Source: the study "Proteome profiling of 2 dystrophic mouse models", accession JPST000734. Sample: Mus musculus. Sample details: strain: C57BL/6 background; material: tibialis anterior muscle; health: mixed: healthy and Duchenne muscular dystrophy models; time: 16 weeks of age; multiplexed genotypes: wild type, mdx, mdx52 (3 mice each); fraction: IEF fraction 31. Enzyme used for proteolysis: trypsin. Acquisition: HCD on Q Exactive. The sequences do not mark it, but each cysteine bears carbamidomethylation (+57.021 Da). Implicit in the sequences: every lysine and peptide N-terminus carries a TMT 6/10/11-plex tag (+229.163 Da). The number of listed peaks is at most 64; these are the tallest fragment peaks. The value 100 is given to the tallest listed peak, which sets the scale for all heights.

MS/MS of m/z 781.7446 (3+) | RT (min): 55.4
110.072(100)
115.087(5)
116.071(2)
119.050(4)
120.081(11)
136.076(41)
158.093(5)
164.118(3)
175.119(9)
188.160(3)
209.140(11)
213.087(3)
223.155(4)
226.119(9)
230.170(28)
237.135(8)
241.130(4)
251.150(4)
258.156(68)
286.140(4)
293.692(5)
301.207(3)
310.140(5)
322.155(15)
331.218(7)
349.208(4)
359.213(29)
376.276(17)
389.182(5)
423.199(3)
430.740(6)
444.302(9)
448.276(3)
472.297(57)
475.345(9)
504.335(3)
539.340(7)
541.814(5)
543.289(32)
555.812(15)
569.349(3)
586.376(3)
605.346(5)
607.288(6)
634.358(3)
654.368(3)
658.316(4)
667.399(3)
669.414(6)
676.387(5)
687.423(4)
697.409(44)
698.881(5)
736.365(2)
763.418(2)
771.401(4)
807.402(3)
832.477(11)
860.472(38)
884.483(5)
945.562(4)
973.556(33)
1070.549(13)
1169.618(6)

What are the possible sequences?
1) EIPQYLHVGEIIDGIDM(+15.99)R (prob. 0.99)

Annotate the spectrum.
110.072 -> H immonium; 258.156 -> y2-CH4SO; 472.297 -> b2; 697.409 -> b4; 136.076 -> Y immonium; 860.472 -> b5; 973.556 -> b6; 543.289 -> y5-CH4SO; 359.213 -> b1; 230.170 -> whole tag; 322.155 -> y2; 555.812 -> b7²⁺; 1070.549 -> y10-CH4SO; 832.477 -> a5; 209.140 -> int HV-CO; 175.119 -> y1; 444.302 -> a2; 226.119 -> int PQ; 237.135 -> int HV; 331.218 -> a1; 1169.618 -> y11-CH4SO; 669.414 -> a4; 607.288 -> y5; 158.093 -> y1-NH3; 884.483 -> y8-CH4SO; 389.182 -> int PQY; 605.346 -> b8²⁺; 771.401 -> y7-CH4SO; 945.562 -> a6; 251.150 -> int LH; 223.155 -> int LH-CO; 658.316 -> y6-CH4SO; 286.140 -> int VGE; 569.349 -> b3; 423.199 -> int HVGE